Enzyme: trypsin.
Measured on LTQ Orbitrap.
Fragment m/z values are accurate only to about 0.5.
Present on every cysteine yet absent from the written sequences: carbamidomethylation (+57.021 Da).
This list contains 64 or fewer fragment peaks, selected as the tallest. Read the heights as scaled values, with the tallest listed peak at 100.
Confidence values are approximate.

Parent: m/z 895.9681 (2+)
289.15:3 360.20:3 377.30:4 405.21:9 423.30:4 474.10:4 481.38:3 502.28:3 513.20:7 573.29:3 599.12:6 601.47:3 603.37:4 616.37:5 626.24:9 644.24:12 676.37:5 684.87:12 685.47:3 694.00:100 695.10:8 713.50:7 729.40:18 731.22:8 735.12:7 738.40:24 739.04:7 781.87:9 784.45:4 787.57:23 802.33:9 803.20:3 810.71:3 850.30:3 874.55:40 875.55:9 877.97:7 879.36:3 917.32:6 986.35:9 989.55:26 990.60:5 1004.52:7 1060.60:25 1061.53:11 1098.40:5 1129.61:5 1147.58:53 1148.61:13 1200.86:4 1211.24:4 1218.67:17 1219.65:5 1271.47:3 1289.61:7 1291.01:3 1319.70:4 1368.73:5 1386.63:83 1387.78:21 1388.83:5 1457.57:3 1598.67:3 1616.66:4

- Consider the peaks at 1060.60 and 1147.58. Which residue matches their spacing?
  Difference 86.98, in line with serine (S) (residue mass 87.03).

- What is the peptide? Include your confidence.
  LGYAPAASADSPSTTLLR [0.99]

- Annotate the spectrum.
  377.30 (a4) | 405.21 (b4) | 573.29 (b6) | 603.37 (y5) | 616.37 (a7) | 626.24 (b7-H2O) | 644.24 (b7) | 684.87 (y14-H2O++) | 694.00 (y14++) | 713.50 (b8-H2O) | 729.40 (y15++) | 731.22 (b8) | 784.45 (b9-H2O) | 787.57 (y7) | 802.33 (b9) | 803.20 (b9 13C) | 874.55 (y8) | 875.55 (y8 13C) | 917.32 (b10) | 986.35 (b11-H2O) | 989.55 (y9) | 990.60 (y9 13C) | 1004.52 (b11) | 1060.60 (y10) | 1061.53 (y10 13C) | 1129.61 (y11-H2O) | 1147.58 (y11) | 1148.61 (y11 13C) | 1218.67 (y12) | 1219.65 (y12 13C) | 1368.73 (y14-H2O) | 1386.63 (y14) | 1387.78 (y14 13C) | 1598.67 (b17-H2O) | 1616.66 (b17)

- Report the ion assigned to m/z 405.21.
  Peak at m/z 405.21, assigned b4: the first 4 residues (LGYA), charge 1+.

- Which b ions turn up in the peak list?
  b4, b6, b7, b8, b9, b10, b11 and b17.

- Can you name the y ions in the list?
  y5, y7, y8, y9, y10, y11, y12, y14 and y15.